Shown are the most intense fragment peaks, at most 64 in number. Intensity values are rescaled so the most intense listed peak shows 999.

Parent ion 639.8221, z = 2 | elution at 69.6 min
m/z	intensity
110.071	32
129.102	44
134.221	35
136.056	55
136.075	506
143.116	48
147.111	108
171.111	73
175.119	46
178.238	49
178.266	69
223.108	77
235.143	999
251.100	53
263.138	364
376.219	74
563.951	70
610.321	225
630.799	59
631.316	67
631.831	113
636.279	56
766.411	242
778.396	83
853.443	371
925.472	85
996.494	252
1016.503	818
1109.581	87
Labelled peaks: y1 +K 147.111, y4 +SAA 376.219, y6 +AY 610.321, y8 +GV 766.411, y9 +S 853.443, y10 +Y 1016.503, b2 +YV 263.138, y1-H2O 129.102, a2 235.143, precursor-NH3^2 631.316, int. VA 171.111, immonium Y 136.075
Candidate: YVYSGVAYSAAK
Chance of being right: 99%
Theoretical neutral mass: 1277.6292 Da; Share of listed intensity explained: 75%; Stretches of unproven order: Y1-V2, G5-V6, A7-Y8, S9-A11

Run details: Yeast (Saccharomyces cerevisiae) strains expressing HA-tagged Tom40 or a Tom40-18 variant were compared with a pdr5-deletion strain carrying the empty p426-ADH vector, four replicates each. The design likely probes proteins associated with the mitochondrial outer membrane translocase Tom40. Peptides were generated by digestion with trypsin. Dissociation method: HCD.